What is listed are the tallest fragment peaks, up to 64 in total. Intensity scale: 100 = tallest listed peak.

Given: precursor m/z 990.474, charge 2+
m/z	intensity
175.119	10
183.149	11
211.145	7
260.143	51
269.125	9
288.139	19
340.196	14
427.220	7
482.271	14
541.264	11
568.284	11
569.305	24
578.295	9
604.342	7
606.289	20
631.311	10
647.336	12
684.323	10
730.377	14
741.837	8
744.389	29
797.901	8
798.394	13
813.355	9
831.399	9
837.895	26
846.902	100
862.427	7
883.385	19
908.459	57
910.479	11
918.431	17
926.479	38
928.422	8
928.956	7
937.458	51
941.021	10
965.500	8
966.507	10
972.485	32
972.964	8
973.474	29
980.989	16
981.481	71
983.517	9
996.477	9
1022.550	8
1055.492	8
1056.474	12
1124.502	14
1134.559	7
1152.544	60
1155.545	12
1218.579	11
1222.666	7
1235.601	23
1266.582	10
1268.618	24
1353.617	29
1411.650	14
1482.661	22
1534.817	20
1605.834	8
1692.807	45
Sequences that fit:
- C(+71.04)LPIESNPHSFDSPHTK: high
Elemental formula: C86H130N24O28S; Bond coverage: 10 of 16; Protein: Activating signal cointegrator 1 complex subunit 3 (ASCC3, Q8N3C0); Protein positions: 1874-1890; Order not shown by the fragments: C1-L2, P3-I4, F11-D12, P14-K17
Interpreted peaks: 846.902 y15^2+, 1152.544 y10, 260.143 a2, 1692.807 y15, 1353.617 y12, 837.895 y15-H2O^2+, 569.305 y5, 1482.661 y13, 288.139 b2, 918.431 y8, 482.271 y4, 183.149 internal-LP-CO, 541.264 internal-PIESN, 1266.582 y11, 831.399 y7, 1055.492 y9, 741.837 y13^2+, 211.145 internal-LP, 427.220 internal-PIES

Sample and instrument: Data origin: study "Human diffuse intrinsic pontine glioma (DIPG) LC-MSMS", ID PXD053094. Sample from Homo sapiens. Sample conditions: material: anti-Flag immunoprecipitate from whole-cell lysate; extract: Flag affinity pull-down, SDS-PAGE gel bands. Proteins were subjected to digestion with trypsin. Precursors were fragmented using HCD; instrument: Q Exactive HF.